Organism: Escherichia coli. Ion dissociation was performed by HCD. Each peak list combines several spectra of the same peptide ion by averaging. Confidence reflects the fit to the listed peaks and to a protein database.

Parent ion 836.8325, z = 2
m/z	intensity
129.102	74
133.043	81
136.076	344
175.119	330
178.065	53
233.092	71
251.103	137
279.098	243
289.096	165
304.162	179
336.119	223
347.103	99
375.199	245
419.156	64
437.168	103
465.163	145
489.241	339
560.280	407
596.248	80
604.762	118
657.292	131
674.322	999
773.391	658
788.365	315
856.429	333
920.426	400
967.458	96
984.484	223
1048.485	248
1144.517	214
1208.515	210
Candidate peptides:
  YDGEC[Carbamidomethyl]Q[Deamidated]MIN[Deamidated]ANAER 60%
  YDGEC[Carbamidomethyl]QMIN[Deamidated]AN[Deamidated]AER 40%
These differ only in where the modification sits.
What each peak is (top candidate): 133.04 C(cam) immonium | 136.08 Y immonium | 175.12 y1 | 251.10 a2 | 279.10 b2 | 304.16 y2 | 336.12 b3 | 347.10 int. GEC[Carbamidomethyl] | 375.20 y3 | 437.17 a4 | 465.16 b4 | 489.24 y4 | 560.28 y5 | 596.25 y10-NH3++ | 604.76 y10++ | 657.29 y6-H2O | 1208.52 y10